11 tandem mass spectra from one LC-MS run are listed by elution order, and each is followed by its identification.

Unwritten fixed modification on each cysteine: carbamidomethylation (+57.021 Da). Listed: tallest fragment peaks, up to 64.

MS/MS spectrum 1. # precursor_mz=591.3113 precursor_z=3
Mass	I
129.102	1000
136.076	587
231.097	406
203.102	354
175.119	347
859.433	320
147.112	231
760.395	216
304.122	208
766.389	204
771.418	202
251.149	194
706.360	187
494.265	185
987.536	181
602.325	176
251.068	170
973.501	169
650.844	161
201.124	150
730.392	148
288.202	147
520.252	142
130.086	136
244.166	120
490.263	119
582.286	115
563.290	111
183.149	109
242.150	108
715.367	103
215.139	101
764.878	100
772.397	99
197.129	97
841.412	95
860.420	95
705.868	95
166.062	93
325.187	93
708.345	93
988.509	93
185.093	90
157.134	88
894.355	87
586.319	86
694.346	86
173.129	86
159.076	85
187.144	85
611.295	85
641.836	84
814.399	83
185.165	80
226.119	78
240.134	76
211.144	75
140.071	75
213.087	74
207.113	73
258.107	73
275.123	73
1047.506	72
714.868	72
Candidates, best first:
#1 TEIQEAIKEQGEQIR [firm]
Fragment ions:
175.119 → y1
203.102 → a2
213.087 → b2-H2O
231.097 → b2
288.202 → y2
494.265 → y8(2+)
586.319 → y10(2+)
602.325 → y5
641.836 → y11-H2O(2+)
650.844 → y11(2+)
705.868 → y12-H2O(2+)
706.360 → y12-NH3(2+)
714.868 → y12(2+)
715.367 → y12(2+) isotope
730.392 → y6
771.418 → y13(2+)
841.412 → y7-H2O
859.433 → y7
987.536 → y8

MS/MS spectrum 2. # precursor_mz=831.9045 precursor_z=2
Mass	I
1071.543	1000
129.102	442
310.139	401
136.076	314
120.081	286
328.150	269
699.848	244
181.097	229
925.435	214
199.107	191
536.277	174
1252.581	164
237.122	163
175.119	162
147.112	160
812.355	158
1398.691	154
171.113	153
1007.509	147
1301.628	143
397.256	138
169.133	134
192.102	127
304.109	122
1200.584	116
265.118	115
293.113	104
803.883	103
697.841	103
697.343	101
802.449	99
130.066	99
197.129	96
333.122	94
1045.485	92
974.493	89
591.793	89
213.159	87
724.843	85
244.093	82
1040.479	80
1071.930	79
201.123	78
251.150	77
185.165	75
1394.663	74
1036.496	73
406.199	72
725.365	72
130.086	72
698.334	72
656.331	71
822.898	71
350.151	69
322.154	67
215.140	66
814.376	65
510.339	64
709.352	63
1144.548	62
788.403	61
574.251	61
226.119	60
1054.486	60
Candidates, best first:
#1 YTPTEPGDYEIHIK [firm]
Fragment ions:
129.102 → y1-H2O
130.086 → y1-NH3
136.076 → Imm-Y
147.112 → y1
237.122 → a2
265.118 → b2
310.139 → int PTE-H2O
328.150 → int PTE
397.256 → y3
406.199 → int YEI
510.339 → y4
536.277 → y9(2+)
574.251 → b5-H2O
591.793 → y10-H2O(2+)
699.848 → y12(2+)
802.449 → y6
822.898 → parent-H2O(2+)
974.493 → y8
1071.543 → y9
1200.584 → y10
1301.628 → y11
1398.691 → y12

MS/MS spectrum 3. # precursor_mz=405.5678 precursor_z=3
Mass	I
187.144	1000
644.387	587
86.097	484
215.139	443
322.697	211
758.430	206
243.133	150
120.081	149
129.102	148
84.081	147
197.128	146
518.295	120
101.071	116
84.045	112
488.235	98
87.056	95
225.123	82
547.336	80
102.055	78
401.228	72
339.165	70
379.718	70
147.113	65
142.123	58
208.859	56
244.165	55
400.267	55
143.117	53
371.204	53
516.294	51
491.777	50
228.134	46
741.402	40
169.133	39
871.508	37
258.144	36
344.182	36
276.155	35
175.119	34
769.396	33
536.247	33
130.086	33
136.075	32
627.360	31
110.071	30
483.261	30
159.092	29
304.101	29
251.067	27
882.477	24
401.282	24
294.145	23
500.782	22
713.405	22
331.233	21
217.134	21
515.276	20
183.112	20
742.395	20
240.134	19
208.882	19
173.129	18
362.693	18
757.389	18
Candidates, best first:
#1 TLELGVQWLR [firm]
Fragment ions:
84.045 → Imm-E-H2O
86.097 → Imm-L/I
101.071 → Imm-Q
102.055 → Imm-E
159.092 → Imm-W
175.119 → y1
187.144 → a2
197.128 → b2-H2O
215.139 → b2
225.123 → int LE-H2O
228.134 → int VQ
243.133 → int LE
344.182 → b3
371.204 → y6-NH3(2+)
379.718 → y6(2+)
491.777 → y8-H2O(2+)
500.782 → y8(2+)
758.430 → y6
871.508 → y7

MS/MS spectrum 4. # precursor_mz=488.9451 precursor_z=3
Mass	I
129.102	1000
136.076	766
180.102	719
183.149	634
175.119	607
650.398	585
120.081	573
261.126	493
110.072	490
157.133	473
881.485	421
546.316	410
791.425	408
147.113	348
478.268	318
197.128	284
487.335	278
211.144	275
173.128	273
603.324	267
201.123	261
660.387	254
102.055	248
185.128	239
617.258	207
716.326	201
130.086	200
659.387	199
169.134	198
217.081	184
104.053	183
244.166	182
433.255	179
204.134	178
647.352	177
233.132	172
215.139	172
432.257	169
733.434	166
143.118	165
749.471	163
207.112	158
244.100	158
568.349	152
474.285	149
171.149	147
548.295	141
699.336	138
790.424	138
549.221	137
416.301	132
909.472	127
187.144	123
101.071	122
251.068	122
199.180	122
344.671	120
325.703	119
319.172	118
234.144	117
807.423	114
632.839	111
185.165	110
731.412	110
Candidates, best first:
#1 LM(+15.99)IPISGPHSVIGK [good]
Fragment ions:
104.053 → Imm-M
110.072 → Imm-H
129.102 → y1-H2O
130.086 → y1-NH3
147.113 → y1
197.128 → b2-CH4SO
204.134 → y2
233.132 → a2
261.126 → b2
546.316 → y11(2+)
881.485 → y9

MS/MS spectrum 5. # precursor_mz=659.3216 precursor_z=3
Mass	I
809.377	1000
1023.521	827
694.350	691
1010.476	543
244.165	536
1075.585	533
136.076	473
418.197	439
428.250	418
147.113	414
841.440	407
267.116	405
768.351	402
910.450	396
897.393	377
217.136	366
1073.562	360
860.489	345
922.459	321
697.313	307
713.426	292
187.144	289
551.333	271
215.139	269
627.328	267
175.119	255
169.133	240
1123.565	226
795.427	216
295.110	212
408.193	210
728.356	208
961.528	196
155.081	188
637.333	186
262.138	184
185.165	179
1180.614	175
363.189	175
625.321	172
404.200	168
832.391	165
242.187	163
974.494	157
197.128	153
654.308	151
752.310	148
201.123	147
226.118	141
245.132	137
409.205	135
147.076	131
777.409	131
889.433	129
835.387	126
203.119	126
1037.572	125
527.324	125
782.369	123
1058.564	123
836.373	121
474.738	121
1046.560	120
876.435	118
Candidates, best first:
#1 QALTNMGHILEAGGSSFDK [firm]
Fragment ions:
147.113 → y1
262.138 → y2
409.205 → y3
418.197 → b8-H2O(2+)
474.738 → b9-H2O(2+)
697.313 → y7
768.351 → y8
832.391 → y16(2+)
835.387 → b8-H2O
836.373 → b8-NH3
897.393 → y9
1010.476 → y10
1123.565 → y11
Probable second peptide in the scan: M(+15.99)FLDGIYVSEK [z=2] - b2 295.110, y3 363.189, b3 408.193, y5 625.321, y7 795.427, y8 910.450

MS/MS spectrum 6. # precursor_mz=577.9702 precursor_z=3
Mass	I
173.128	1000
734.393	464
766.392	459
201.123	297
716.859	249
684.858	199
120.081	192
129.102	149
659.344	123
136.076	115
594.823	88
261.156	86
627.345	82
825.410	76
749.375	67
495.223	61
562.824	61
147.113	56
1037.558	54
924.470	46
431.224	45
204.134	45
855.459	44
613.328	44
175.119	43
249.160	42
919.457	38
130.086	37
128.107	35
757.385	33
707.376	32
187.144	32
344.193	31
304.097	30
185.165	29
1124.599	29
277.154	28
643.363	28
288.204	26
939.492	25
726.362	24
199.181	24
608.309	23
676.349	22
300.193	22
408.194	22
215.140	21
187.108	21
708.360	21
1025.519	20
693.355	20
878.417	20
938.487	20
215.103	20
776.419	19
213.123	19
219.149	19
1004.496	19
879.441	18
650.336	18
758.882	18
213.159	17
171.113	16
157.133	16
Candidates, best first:
#1 SIVDELRPDVISM(+15.99)GGK [firm]
Fragment ions:
129.102 → y1-H2O
130.086 → y1-NH3
147.113 → y1
173.128 → a2
185.165 → int IV-CO
187.108 → y2-NH3
201.123 → b2
204.134 → y2
213.159 → int IV
215.103 → int VD
261.156 → y3
300.193 → b3
344.193 → y4-CH4SO
408.194 → y4
431.224 → y5-CH4SO
495.223 → y5
562.824 → y11-CH4SO(2+)
594.823 → y11(2+)
608.309 → y6
627.345 → y12-CH4SO(2+)
650.336 → y12-H2O(2+)
659.344 → y12(2+)
684.858 → y13-CH4SO(2+)
707.376 → y7
716.859 → y13(2+)
734.393 → y14-CH4SO(2+)
757.385 → y14-H2O(2+)
766.392 → y14(2+)
855.459 → y9-CH4SO
919.457 → y9
1025.519 → b9
1124.599 → b10

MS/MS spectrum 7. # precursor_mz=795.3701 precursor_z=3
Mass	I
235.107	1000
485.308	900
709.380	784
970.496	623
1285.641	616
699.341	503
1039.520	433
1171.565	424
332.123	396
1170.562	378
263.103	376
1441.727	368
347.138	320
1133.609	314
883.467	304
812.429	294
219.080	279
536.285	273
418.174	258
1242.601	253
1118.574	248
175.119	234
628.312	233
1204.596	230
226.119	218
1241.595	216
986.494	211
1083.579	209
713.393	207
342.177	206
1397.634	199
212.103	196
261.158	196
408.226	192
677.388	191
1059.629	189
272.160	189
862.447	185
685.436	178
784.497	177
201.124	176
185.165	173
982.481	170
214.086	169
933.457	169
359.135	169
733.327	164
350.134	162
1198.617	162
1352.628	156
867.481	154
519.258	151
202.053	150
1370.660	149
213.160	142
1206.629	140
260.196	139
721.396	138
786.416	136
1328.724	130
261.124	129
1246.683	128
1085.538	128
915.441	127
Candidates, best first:
#1 DFSAGTSNYGVSDISALAENTHK [firm]
Fragment ions:
235.107 → a2
263.103 → b2
272.160 → int ISA
332.123 → b3-H2O
350.134 → b3
628.312 → y5
699.341 → y6
812.429 → y7
883.467 → y8
970.496 → y9
982.481 → y19(2+)
1083.579 → y10
1198.617 → y11
1285.641 → y12
1441.727 → y14
Probable second peptide in the scan: AM(+15.99)QAMGDFAIQFNK [z=2] - b2 219.080, y2 261.158, b3 347.138, y3 408.226, b4 418.174, y4 536.285, y9 1039.520, y10 1170.562, y11 1241.595

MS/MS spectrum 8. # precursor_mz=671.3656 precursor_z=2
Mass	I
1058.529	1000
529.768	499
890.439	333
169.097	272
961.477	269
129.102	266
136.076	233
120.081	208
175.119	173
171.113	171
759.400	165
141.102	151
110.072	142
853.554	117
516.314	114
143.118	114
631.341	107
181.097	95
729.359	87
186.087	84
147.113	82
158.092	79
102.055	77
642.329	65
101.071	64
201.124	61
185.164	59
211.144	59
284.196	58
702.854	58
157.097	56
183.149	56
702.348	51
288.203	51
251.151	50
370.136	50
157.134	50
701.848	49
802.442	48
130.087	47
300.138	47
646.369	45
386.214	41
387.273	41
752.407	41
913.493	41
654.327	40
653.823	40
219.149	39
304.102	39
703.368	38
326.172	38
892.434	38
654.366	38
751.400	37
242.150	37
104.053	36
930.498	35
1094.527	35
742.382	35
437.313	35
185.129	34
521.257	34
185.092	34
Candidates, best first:
#1 GLIPAMQDEVIR [firm]
Fragment ions:
101.071 → Imm-Q
102.055 → Imm-E
104.053 → Imm-M
141.102 → int PA-CO
143.118 → a2
158.092 → y1-NH3
169.097 → int PA
171.113 → b2
175.119 → y1
183.149 → int IP-CO
211.144 → int IP
284.196 → b3
288.203 → y2
300.138 → int PAM
387.273 → y3
516.314 → y4
521.257 → y9-NH3(2+)
529.768 → y9(2+)
631.341 → y5
759.400 → y6
890.439 → y7
961.477 → y8
1058.529 → y9

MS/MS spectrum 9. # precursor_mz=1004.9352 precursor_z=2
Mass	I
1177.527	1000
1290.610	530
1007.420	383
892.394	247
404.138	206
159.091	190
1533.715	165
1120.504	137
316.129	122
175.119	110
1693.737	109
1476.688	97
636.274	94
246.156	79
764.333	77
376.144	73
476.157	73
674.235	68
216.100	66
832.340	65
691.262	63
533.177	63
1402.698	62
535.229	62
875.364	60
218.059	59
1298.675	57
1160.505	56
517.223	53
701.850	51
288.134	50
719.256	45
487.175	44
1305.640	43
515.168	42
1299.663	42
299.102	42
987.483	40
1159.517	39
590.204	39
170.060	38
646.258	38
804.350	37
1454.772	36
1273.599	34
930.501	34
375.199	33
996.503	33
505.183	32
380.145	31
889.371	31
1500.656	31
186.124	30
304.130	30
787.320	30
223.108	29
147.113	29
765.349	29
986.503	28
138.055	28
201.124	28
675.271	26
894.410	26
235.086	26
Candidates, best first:
#1 WECGWLGIDQQTCEAR [firm]
Fragment ions:
159.091 → Imm-W
175.119 → y1
218.059 → int CG
246.156 → y2
288.134 → a2
316.129 → b2
375.199 → y3
404.138 → int CGW
476.157 → b3
505.183 → a4
515.168 → b4-H2O
517.223 → y4-H2O
533.177 → b4
535.229 → y4
636.274 → y5
691.262 → a5
719.256 → b5
764.333 → y6
804.350 → a6
832.340 → b6
875.364 → y7-NH3
889.371 → b7
892.394 → y7
1007.420 → y8
1120.504 → y9
1159.517 → y10-H2O
1160.505 → y10-NH3
1177.527 → y10
1290.610 → y11
1476.688 → y12
1533.715 → y13
1693.737 → y14

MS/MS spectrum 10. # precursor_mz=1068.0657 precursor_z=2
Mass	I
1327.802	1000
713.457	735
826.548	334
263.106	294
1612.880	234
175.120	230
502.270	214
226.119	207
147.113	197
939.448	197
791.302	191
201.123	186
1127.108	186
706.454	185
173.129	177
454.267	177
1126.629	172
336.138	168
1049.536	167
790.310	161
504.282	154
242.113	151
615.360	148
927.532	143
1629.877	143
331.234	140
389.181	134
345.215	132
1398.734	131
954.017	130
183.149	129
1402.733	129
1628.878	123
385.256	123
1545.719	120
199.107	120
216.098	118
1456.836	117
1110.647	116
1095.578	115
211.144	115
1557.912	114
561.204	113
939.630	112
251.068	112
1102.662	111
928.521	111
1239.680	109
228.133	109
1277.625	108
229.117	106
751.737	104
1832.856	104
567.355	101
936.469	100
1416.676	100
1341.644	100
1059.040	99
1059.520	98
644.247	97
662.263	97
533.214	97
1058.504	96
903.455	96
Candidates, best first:
#1 MGFAGNTEPQYILPTAIAIK [good]
Fragment ions:
147.113 → y1
331.234 → y3
336.138 → b3
389.181 → int PQY
454.267 → int PTAIA
502.270 → int PQYI
561.204 → b6-NH3
567.355 → int PTAIAI
662.263 → b7-NH3
713.457 → y7
790.310 → b8-H2O
791.302 → b8-NH3
826.548 → y8
939.630 → y9
1059.040 → parent-H2O(2+)
1327.802 → y12
1456.836 → y13
1557.912 → y14

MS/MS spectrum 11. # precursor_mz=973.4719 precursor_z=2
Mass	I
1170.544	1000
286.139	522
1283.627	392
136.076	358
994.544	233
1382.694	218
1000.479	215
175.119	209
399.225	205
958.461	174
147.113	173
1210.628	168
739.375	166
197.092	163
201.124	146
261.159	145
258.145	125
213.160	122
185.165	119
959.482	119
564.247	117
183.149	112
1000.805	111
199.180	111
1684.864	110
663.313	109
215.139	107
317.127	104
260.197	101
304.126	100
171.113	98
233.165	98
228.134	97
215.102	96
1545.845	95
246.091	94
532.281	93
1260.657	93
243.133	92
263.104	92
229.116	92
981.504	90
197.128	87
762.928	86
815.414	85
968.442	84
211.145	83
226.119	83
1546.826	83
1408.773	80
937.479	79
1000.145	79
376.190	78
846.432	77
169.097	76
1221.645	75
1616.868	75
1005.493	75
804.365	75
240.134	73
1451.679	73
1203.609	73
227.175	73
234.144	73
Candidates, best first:
#1 GMDFLVIPDTYYENLR [good]
Fragment ions:
136.076 → Imm-Y
175.119 → y1
564.247 → b5
663.313 → b6
958.461 → y7
1170.544 → y9
1283.627 → y10
1382.694 → y11

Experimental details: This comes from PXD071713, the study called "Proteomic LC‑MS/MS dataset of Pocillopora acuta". The sample was prepared from Pocillopora acuta. Sample conditions: material: whole larvae (pool of 10); time: stage 4 settler. For digestion, trypsin was used. MS/MS on Q Exactive HF, fragmentation by HCD.